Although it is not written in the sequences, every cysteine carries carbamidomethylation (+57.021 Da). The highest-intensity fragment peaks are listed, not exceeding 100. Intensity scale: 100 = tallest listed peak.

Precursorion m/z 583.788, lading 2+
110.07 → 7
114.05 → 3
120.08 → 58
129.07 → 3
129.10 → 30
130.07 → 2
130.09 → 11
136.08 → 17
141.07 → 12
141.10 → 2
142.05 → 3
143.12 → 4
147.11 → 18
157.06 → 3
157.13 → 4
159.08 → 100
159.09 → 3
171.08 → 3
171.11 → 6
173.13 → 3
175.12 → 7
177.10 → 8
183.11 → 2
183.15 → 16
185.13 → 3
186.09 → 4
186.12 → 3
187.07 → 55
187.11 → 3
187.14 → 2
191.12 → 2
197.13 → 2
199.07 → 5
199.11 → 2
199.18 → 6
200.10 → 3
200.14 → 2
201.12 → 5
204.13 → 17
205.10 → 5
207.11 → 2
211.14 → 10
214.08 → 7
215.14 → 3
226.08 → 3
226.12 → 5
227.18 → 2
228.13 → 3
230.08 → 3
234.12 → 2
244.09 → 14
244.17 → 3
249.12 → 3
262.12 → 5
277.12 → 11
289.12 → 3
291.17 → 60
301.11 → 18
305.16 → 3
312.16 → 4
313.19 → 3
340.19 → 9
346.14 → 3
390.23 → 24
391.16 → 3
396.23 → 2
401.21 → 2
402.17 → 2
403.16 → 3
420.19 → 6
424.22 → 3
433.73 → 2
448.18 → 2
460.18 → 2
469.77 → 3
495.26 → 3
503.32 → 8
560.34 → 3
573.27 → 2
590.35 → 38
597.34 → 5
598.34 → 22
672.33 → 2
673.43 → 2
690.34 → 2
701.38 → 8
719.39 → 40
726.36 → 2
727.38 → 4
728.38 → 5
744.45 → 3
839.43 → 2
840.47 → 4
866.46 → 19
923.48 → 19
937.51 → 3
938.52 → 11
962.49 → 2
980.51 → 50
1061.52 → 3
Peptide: DAGGFESLVSGK
Posterior probability: 0.99
Alternative assignments: none
Modifications: none; Molecular formula: C50H79N13O19; Theoretical neutral mass: 1165.5615 Da; Matched intensity: 70%; Protein match: Plastid lipid-associated protein/fibrillin conserved domain-containing protein (LOC100832297, I1J335); Protein positions: 75-86
Interpreted peaks:
| m/z | ion |
|---|---|
| 120.08 | imm(F) |
| 129.07 | internal AG |
| 129.10 | y1-H2O |
| 130.09 | y1-NH3 |
| 147.11 | y1 |
| 159.08 | a2 |
| 173.13 | internal SL-CO |
| 177.10 | internal GF-CO |
| 183.11 | internal SL-H2O |
| 186.09 | internal AGG |
| 186.12 | y2-H2O |
| 187.07 | b2 |
| 187.11 | y2-NH3 |
| 201.12 | internal SL |
| 204.13 | y2 |
| 205.10 | internal GF |
| 226.08 | b3-H2O |
| 244.09 | b3 |
| 249.12 | internal FE-CO |
| 262.12 | internal GGF |
| 277.12 | internal FE |
| 291.17 | y3 |
| 301.11 | b4 |
| 390.23 | y4 |
| 391.16 | internal GGFE |
| 420.19 | a5 |
| 433.73 | y8 2+ |
| 448.18 | b5 |
| 503.32 | y5 |
| 590.35 | y6 |
| 701.38 | y7-H2O |
| 719.39 | y7 |
| 866.46 | y8 |
| 923.48 | y9 |
| 962.49 | y10-H2O |
| 980.51 | y10 |

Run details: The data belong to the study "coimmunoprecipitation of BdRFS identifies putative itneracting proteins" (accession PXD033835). Origin (species): Brachypodium distachyon. Sample conditions: material: leaf; health: healthy; extract: co-immunoprecipitation eluate, in-gel trypsin digest. Digestion: trypsin. Instrument of acquisition: Q Exactive HF. The peak lists were processed by MaxQuant, which moves fragments of known charge to their 1+ m/z.